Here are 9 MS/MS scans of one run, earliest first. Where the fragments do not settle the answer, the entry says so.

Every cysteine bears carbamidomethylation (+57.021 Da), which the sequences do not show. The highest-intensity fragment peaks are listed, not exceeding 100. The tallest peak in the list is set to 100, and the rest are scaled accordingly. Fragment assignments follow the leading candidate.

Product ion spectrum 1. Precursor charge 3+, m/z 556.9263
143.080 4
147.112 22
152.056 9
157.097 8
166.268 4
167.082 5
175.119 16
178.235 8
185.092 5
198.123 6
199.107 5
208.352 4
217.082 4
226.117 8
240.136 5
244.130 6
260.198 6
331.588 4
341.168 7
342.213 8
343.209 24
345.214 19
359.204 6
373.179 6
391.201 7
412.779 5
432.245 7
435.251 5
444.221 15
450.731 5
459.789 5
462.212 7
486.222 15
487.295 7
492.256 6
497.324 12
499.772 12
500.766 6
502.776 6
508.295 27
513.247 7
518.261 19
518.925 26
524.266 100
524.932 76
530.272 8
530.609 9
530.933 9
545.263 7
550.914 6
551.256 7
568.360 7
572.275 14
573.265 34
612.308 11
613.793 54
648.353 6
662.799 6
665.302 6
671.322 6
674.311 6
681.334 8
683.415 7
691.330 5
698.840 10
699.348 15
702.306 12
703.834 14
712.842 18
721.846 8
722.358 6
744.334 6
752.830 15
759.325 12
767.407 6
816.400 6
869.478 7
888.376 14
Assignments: {"y1": 147.112, "y3": 345.214, "y6^2": 391.201, "b3": 373.179, "b4": 444.221, "b5": 573.265, "b6": 702.306, "b7": 759.325, "b8": 888.376, "b10^2": 572.275, "y5-NH3": 665.302, "y6-H3PO4": 683.415, "y6-H3PO4^2": 342.213, "y8-H3PO4": 869.478, "y8-H3PO4^2": 435.251, "y9-H3PO4^2": 499.772, "b11-H3PO4^2": 613.793, "b13-H3PO4^2": 712.842, "b13-H2O^2": 752.830, "a6": 674.311, "p-H3PO4^3": 524.266, "p-H2O^3": 550.914, "p-NH3^3": 551.256, "internal-PT": 199.107, "internal-SE": 217.082}
Peptide call: RSEAEEGEVRT[+79.9663]PTK 90%; or RSEAEEGEVRTPT[+79.9663]K 5%
Same sequence; the site is what is uncertain.
Theoretical neutral mass: 1667.7516 Da | Precursor neutral mass: 1667.757 Da

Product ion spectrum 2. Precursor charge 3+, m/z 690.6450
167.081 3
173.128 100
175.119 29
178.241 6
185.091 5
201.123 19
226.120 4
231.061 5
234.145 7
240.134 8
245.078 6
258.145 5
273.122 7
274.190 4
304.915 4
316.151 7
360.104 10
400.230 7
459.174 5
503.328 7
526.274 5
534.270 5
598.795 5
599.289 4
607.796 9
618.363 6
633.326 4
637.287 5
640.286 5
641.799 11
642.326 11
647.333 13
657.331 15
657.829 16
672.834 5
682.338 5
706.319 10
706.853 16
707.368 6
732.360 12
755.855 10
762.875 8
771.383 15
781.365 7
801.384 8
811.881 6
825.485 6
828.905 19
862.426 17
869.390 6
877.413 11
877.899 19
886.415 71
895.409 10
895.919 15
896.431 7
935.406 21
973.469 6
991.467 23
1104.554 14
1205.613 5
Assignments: {"y1": 175.119, "y3": 400.230, "y7": 732.360, "y12^2": 706.319, "y13^2": 755.855, "y15^2": 877.899, "y16^2": 935.406, "b2": 201.123, "b3": 316.151, "y6-H2O": 657.331, "y8-H3PO4": 801.384, "y11-H3PO4^2": 607.796, "y14-H3PO4^2": 771.383, "y15-H3PO4^2": 828.905, "y16-H3PO4^2": 886.415, "b8-H2O": 869.390, "a2": 173.128, "internal-PQ": 226.120, "internal-DD": 231.061, "internal-DE": 245.078, "internal-DDE": 360.104, "internal-DDEV": 459.174}
Peptide call: SIDDEVVEQRS[+79.9663]GSSTPQR 60%; or SIDDEVVEQRSGSST[+79.9663]PQR 20%; or SIDDEVVEQRSGSS[+79.9663]TPQR 10%; or SIDDEVVEQRSGS[+79.9663]STPQR 5%
Same sequence; the site is what is uncertain.
Precursor neutral mass: 2068.913 Da

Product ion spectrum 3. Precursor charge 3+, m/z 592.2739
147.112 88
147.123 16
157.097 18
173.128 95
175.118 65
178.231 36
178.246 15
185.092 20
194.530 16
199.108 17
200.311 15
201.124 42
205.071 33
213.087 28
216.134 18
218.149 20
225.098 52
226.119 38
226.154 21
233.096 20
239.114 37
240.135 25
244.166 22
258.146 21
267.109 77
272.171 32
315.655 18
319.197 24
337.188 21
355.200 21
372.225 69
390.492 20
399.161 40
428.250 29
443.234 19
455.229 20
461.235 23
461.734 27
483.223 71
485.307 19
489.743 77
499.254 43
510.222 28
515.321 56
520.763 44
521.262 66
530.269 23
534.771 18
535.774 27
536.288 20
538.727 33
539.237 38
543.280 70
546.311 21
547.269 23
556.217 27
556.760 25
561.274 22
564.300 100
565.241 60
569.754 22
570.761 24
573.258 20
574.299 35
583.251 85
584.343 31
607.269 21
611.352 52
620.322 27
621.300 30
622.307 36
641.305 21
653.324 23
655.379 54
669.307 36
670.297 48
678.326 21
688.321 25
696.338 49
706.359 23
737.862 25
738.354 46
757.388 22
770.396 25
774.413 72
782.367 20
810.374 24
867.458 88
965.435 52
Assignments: {"y1": 147.112, "y2": 218.149, "y3": 319.197, "y5": 515.321, "y9": 965.435, "y9^2": 483.223, "b2": 225.098, "b4": 399.161, "b6": 583.251, "b7": 696.338, "b8": 810.374, "y2-NH3": 201.124, "y6-H3PO4": 584.343, "y7-H3PO4": 655.379, "y8-H3PO4": 770.396, "y9-H3PO4": 867.458, "b6-H2O": 565.241, "b7-H2O": 678.326, "b11-NH3^2": 538.727}
Peptide call: SHSSPSLNPDAS[+79.9663]PVTAK 99%
Theoretical neutral mass: 1773.7935 Da | Precursor neutral mass: 1773.800 Da

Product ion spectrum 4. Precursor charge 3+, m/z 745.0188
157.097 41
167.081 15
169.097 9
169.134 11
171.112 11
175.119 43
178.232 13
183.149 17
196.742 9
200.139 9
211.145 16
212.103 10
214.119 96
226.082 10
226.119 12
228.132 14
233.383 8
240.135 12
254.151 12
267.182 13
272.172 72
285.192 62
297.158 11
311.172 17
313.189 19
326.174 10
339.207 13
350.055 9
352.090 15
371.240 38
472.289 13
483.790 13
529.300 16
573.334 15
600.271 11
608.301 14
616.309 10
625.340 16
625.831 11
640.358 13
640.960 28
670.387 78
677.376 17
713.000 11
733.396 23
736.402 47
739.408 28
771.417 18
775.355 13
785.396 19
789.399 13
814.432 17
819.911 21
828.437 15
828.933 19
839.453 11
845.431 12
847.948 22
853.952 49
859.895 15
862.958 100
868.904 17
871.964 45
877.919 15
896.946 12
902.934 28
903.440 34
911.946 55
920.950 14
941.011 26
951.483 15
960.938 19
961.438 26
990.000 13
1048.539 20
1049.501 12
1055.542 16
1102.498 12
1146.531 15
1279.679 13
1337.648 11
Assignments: {"y1": 175.119, "y3": 371.240, "y4": 472.289, "y5": 573.334, "y6": 670.387, "y10": 1146.531, "y14^2": 785.396, "y15^2": 868.904, "y17^2": 960.938, "b2": 157.097, "b3": 214.119, "b4": 313.189, "y4-NH3^2": 228.132, "y7-H3PO4": 739.408, "y9-H3PO4": 951.483, "y10-H3PO4": 1048.539, "y11-H2O^2": 600.271, "y14-H3PO4^2": 736.402, "y15-H3PO4^2": 819.911, "y15-H2O^2": 859.895, "y17-H3PO4^2": 911.946, "y19-H3PO4^2": 990.000, "a4": 285.192, "internal-GVP": 254.151, "internal-PSS[+79.9663]": 352.090, "y17^2 M+1": 961.438}
Peptide call: GVGVPSS[+79.9663]PVRAPPDS[+79.9663]PTTPVR 98%
Theoretical neutral mass: 2232.0341 Da | Precursor neutral mass: 2232.035 Da

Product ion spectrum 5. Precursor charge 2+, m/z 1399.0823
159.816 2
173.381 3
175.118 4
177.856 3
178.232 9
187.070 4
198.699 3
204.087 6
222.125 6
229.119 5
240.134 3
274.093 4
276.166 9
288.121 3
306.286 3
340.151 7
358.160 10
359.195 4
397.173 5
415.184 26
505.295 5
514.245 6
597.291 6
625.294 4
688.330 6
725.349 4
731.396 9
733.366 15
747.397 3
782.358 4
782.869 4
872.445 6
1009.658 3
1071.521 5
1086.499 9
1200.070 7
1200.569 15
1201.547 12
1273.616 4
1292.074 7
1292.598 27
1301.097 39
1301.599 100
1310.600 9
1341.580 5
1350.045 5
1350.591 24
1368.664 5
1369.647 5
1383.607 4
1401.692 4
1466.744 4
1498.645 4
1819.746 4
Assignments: {"y1": 175.118, "y2": 276.166, "y7": 747.397, "b6": 688.330, "b10": 1086.499, "b11": 1201.547, "b14-H3PO4": 1498.645}
Peptide call: SDISERPSVDDVES[+79.9663]ETGS[+79.9663]TGALETR 50%; or SDISERPSVDDVES[+79.9663]ET[+79.9663]GSTGALETR 25%; or SDISERPSVDDVESET[+79.9663]GS[+79.9663]TGALETR 15%
Same sequence; the site is what is uncertain.
Precursor neutral mass: 2796.150 Da

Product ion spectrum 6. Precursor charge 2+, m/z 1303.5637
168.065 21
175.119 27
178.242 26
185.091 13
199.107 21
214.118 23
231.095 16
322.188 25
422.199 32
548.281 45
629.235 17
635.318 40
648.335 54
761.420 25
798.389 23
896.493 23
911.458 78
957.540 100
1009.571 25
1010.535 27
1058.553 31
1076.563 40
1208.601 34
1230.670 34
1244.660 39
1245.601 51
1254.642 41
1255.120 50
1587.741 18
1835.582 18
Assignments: {"y1": 175.119, "y2": 322.188, "y4": 548.281, "y5": 635.318, "y6": 798.389, "y7": 911.458, "y8": 1010.535, "y10": 1244.660, "y14": 1587.741, "b2": 214.118}
Peptide call: NVTESSSFS[+79.9663]GGDNPHVLYSPEFR 20%; or NVTESSS[+79.9663]FSGGDNPHVLYSPEFR 20%; or NVTESS[+79.9663]SFSGGDNPHVLYSPEFR 15%; or NVTES[+79.9663]SSFSGGDNPHVLYSPEFR 15%
Same sequence; the site is what is uncertain.
Precursor neutral mass: 2605.113 Da

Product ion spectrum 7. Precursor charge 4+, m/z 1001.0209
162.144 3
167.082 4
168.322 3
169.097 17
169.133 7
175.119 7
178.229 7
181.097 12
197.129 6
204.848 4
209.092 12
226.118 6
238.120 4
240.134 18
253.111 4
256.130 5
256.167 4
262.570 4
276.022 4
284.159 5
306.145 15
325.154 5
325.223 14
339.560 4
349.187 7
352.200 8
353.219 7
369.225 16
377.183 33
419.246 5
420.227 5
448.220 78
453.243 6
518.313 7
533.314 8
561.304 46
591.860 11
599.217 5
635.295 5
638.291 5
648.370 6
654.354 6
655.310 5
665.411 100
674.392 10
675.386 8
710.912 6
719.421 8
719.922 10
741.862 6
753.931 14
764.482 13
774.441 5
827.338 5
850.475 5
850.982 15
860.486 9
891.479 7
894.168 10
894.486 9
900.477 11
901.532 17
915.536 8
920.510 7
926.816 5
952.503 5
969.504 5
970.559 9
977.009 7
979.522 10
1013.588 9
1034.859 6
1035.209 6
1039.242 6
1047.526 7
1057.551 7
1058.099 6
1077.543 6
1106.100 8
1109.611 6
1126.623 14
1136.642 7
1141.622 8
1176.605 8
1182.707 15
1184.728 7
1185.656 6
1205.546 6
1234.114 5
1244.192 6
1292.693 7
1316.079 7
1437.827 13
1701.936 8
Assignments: {"y1": 175.119, "y3": 369.225, "y6": 665.411, "y7": 764.482, "y8": 901.532, "y11": 1182.707, "y11^2": 591.860, "y14": 1437.827, "y14^2": 719.421, "b2": 209.092, "b3": 306.145, "b4": 377.183, "b5": 448.220, "b6": 561.304, "b7": 674.392, "y3-NH3": 352.200, "y14-NH3^2": 710.912, "y15-H3PO4^2": 753.931, "y17-H3PO4^2": 850.982, "b12-H3PO4": 1126.623, "a2": 181.097, "a4": 349.187, "a5": 420.227, "internal-PA": 169.097, "internal-PV-CO": 169.133, "internal-PV": 197.129, "internal-PAS-H2O": 238.120, "internal-PAA": 240.134, "internal-PAS": 256.130, "internal-AAL": 256.167, "internal-SPV": 284.159, "internal-PVK": 325.223, "internal-PAAL": 353.219, "internal-PALHV": 518.313, "y14^2 M+1": 719.922}
Peptide call: [-17.0265]-QPPAALIKPASS[+79.9663]PPSQSASPVKPPS[+79.9663]PGTPALHVPAKPPR 50%; or [-17.0265]-QPPAALIKPAS[+79.9663]SPPSQSASPVKPPS[+79.9663]PGTPALHVPAKPPR 15%; or [-17.0265]-QPPAALIKPASSPPSQSAS[+79.9663]PVKPPS[+79.9663]PGTPALHVPAKPPR 15%
Same sequence; the site is what is uncertain.
Precursor neutral mass: 4000.054 Da

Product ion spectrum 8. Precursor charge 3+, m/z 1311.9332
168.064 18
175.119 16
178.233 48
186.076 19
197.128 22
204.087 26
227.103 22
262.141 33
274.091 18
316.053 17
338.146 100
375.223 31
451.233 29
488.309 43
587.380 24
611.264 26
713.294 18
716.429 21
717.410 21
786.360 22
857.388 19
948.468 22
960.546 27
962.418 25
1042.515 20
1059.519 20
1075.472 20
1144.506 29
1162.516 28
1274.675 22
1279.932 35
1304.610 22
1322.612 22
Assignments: {"y2": 262.141, "y3": 375.223, "y4": 488.309, "y5": 587.380, "y6": 716.429, "y8": 960.546, "b3": 338.146, "b4": 451.233, "b5": 611.264, "b8": 962.418, "b10": 1162.516, "b10-H2O": 1144.506, "internal-PV": 197.128, "internal-PE": 227.103}
Peptide call: AEHICTYSLSPSELPVASVEKDS[+79.9663]PES[+79.9663]PFEVIIDK 45%; or AEHICTYSLSPSELPVAS[+79.9663]VEKDSPES[+79.9663]PFEVIIDK 10%; or AEHICTYSLS[+79.9663]PSELPVASVEKDSPES[+79.9663]PFEVIIDK 10%; or AEHICTYSLSPS[+79.9663]ELPVASVEKDSPES[+79.9663]PFEVIIDK 10%
Same sequence; the site is what is uncertain.
Precursor neutral mass: 3932.778 Da

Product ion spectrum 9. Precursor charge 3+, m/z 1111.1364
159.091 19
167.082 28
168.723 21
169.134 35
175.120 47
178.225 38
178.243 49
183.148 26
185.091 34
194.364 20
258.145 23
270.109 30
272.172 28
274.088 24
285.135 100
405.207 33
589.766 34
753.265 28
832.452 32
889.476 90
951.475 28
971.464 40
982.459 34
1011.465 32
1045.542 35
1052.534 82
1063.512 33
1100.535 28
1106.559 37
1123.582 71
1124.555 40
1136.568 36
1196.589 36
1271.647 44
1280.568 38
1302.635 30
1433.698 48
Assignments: {"y1": 175.120, "y3": 405.207, "y7": 832.452, "y8": 889.476, "y9": 1052.534, "y10": 1123.582, "y12": 1433.698, "y10-NH3": 1106.559, "y17-NH3^2": 982.459, "b3-H3PO4": 270.109}
Peptide call: [+42.0106]-ASS[+79.9663]DCEGHAGQEGETFLYFAYGSNLLTER 45%; or [+42.0106]-AS[+79.9663]SDCEGHAGQEGETFLYFAYGSNLLTER 35%; or [+42.0106]-ASSDCEGHAGQEGET[+79.9663]FLYFAYGSNLLTER 5%
Same sequence; the site is what is uncertain.
Precursor neutral mass: 3330.387 Da

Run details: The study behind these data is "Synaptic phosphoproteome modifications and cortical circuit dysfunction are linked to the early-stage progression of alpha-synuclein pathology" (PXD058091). The sample under study is from Mus musculus. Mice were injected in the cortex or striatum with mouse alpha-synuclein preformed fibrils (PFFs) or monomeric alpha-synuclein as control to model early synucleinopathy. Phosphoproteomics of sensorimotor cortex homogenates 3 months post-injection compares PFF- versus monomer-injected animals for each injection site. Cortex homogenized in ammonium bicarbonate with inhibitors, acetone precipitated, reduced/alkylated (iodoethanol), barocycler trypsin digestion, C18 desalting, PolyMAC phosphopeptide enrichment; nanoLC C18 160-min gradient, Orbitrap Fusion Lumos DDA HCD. Sample details: strain: C57; material: sensorimotor cortex homogenate; treatment: monomeric alpha-synuclein (control); time: 3 months post-injection; extract: phosphopeptide enrichment (PolyMAC). The digestion used trypsin. Instrument: Orbitrap Fusion Lumos (fragmentation by HCD).